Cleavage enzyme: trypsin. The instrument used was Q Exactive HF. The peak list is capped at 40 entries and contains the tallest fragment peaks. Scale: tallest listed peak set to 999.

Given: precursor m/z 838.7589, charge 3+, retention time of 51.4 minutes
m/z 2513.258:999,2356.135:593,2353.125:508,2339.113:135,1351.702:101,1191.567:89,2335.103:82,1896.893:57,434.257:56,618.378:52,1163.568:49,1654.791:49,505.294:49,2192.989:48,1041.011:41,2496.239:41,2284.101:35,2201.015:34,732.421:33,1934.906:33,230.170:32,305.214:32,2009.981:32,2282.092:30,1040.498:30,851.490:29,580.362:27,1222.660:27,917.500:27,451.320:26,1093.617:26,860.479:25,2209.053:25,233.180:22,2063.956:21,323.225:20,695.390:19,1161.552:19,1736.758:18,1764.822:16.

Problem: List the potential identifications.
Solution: (+304.21)-EAINQGMDEELERDEK(+304.21), probability 0.99

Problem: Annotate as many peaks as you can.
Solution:
* 305.21 = tag ion
* 434.26 = b1
* 451.32 = y1
* 505.29 = b2
* 580.36 = y2
* 618.38 = b3
* 695.39 = y3
* 732.42 = b4
* 851.49 = y4
* 860.48 = b5
* 917.50 = b6
* 1041.01 = y15^2+
* 1093.62 = y6
* 1163.57 = b8
* 1222.66 = y7
* 1351.70 = y8
* 1654.79 = y11
* 1896.89 = y13
* 1934.91 = b14
* 2009.98 = y14
* 2063.96 = b15

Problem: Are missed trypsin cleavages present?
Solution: The count is 1, after R13.

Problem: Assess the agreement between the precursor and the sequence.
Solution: By calculation the m/z is 838.7594, which means an error of -0.6 ppm.

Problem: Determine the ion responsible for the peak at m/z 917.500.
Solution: At m/z 917.500: b6, corresponding to the first 6 residues (EAINQG), charge 1+.